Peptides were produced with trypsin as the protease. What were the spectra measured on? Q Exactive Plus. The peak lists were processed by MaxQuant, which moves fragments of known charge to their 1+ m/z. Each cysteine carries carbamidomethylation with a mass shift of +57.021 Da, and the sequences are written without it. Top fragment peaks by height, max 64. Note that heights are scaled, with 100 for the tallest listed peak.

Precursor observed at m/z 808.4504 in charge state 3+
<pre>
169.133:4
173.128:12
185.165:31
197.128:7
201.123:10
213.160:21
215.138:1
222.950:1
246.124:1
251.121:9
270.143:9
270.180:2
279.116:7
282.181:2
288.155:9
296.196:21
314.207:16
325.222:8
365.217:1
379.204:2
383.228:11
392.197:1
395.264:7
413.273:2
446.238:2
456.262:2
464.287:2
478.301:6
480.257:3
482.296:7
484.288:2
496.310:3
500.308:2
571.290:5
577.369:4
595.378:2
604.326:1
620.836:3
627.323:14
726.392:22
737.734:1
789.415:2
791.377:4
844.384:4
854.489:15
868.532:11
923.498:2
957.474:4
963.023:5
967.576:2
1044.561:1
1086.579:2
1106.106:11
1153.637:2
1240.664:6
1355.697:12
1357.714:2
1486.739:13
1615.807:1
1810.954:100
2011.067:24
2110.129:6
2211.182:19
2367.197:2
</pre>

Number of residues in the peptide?
A total of 22 residues.

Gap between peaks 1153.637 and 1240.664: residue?
The gap is 87.027, which matches serine (S), residue mass 87.032.

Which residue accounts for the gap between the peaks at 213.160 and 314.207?
Between the peaks lies a gap of 101.047, matching threonine (T), for which the residue mass is 101.048.

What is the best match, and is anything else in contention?
VLTVSIPVKMDSGEIKVFTGFR - 99%

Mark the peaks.
1810.954: y16+
185.165: a2+
2011.067: y18+
726.392: y6+
296.196: b3-H2O+
213.160: b2+
2211.182: y20+
314.207: b3+
854.489: y7+
627.323: y5+
1486.739: y13+
1355.697: y12+
173.128: TV-CO internal
1106.106: y20++
201.123: TV internal
270.143: TVS-H2O internal
288.155: TVS internal
325.222: PVK internal
395.264: b4-H2O+
482.296: b5-H2O+
197.128: PV internal
1240.664: y11+
2110.129: y19+
571.290: PVKMD internal
169.133: PV-CO internal
620.836: y11++
480.257: y4+
484.288: y8++
413.273: b4+
500.308: b5+
456.262: PVKM internal
1153.637: y10+
379.204: y3+
595.378: b6-H2O+
967.576: y8+
215.138: LT internal
737.734: y20+++